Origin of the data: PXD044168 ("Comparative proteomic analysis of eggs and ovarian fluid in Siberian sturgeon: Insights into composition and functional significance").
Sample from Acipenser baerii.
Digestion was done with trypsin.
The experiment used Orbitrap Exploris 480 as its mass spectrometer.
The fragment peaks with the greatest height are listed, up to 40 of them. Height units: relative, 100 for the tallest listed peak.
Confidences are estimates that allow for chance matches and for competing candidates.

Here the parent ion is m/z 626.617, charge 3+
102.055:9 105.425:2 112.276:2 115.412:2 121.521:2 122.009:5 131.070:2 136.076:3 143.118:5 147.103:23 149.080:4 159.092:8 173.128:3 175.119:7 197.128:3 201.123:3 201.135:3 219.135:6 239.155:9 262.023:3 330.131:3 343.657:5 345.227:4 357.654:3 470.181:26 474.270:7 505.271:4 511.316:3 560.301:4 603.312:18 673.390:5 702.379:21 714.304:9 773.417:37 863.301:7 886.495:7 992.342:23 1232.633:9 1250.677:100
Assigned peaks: 102.055 (Imm-E) | 175.119 (y1) | 330.131 (int(EEA)) | 345.227 (y3) | 357.654 (b6++) | 470.181 (b4) | 474.270 (y4) | 603.312 (y5) | 702.379 (y6) | 714.304 (b6) | 773.417 (y7) | 863.301 (b7) | 886.495 (y8) | 992.342 (b8)
Best candidate: HSMNPFC[+45.9877]EIAVEEAVR
Match confidence: 99%
Competing matches: none close
Cleavages seen: 10 of 15
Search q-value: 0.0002
Stretches of unproven order: H1-N4, P5-F6, A14-V15